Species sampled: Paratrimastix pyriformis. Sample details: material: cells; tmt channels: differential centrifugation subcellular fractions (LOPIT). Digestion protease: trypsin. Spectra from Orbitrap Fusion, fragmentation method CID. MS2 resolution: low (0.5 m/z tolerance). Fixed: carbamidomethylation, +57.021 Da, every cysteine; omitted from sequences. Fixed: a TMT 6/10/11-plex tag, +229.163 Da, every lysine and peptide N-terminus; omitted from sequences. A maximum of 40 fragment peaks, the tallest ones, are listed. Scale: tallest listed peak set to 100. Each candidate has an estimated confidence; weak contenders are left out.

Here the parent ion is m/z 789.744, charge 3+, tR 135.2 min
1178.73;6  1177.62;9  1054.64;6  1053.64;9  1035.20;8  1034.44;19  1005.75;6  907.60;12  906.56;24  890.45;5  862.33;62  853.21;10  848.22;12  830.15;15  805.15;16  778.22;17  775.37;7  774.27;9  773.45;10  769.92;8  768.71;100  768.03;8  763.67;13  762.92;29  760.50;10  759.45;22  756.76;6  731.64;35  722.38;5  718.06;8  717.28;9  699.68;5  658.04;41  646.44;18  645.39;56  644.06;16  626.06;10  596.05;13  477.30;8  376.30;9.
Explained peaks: y1 +K 376.30, y2 +T 477.30, y4 +PA 645.39, y5 +N 759.45, y6 +F 906.56, y7 +F 1053.64, y8^2 +H 596.05, b8 1177.62, b9^2 +H 658.04, b10^2 +F 731.64, b11^2 +F 805.15, b12^2 +N 862.33, b10-18^2 722.38, y4+i 646.44, y5+i 760.50, y6+i 907.60, y7+i 1054.64, b8+i 1178.73
Suggested sequence: LSEM[Oxidation]LWGDHFFNPATK (prob. 99%)
Calculated mass: 2366.2135 Da
Explained intensity: 52%
Neutral mass: 2366.210 Da